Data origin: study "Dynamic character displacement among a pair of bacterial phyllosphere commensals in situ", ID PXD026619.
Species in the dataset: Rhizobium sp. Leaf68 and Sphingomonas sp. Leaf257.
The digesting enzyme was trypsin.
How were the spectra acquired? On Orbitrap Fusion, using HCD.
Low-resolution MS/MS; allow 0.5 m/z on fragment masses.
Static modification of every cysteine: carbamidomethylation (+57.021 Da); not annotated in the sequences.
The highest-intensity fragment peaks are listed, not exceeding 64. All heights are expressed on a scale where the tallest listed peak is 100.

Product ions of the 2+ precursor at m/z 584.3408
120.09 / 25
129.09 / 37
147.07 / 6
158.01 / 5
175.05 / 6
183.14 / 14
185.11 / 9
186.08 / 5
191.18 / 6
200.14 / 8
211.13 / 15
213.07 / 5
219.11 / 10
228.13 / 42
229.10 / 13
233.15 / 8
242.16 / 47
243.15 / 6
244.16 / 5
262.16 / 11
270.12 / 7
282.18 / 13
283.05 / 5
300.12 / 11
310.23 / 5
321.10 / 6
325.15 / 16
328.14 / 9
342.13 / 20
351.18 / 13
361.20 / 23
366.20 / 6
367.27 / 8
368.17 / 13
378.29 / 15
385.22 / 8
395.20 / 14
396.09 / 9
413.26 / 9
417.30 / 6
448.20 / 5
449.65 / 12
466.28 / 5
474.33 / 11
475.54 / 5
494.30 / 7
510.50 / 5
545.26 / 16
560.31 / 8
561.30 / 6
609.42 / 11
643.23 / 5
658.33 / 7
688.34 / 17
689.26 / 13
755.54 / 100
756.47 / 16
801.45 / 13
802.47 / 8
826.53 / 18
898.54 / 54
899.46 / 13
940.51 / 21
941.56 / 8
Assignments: 147.07 is y1; 262.16 is y2; 361.20 is y3; 474.33 is y4; 545.26 is y5; 658.33 is y6; 755.54 is y7; 378.29 is y7²⁺; 826.53 is y8; 940.51 is y9; 228.13 is b2; 342.13 is b3; 413.26 is b4; 129.09 is y1-H2O; 211.13 is b2-NH3; 325.15 is b3-NH3; 395.20 is b4-H2O; 200.14 is a2; 385.22 is a4; 756.47 is y7 13C; 941.56 is y9 13C
What it could be:
1) LNNAPLAIVDK 99%
Elemental formula: C52H90N14O16; Monoisotopic mass: 1166.6659 Da; Precursor mass error: +1.0 ppm; Bonds covered: 9 of 10; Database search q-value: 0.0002; From protein: Ribose-phosphate pyrophosphokinase (prs, A0ABU5LUZ1); Order taken from the database: L1-N2